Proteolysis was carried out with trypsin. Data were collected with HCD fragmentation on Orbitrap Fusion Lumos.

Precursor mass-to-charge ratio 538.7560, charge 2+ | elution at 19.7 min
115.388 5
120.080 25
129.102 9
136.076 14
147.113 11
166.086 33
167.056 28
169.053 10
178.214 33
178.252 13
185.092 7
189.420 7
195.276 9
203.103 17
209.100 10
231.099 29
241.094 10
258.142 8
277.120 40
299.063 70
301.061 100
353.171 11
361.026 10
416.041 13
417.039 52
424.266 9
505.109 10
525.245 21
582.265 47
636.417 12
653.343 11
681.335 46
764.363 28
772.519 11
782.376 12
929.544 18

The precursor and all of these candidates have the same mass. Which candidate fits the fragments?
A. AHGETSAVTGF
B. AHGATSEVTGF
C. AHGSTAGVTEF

Option C. b and y ions matched: 2 for A, 3 for B and 6 for C.

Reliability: near certain
Peaks accounted for: 166.086 is y1 +F, 209.100 is b2 +AH, 525.245 is b6, 582.265 is b7 +G, 681.335 is b8 +V, 782.376 is b9 +T, 277.120 is y2-H2O, 764.363 is b9-H2O, 120.080 is imm F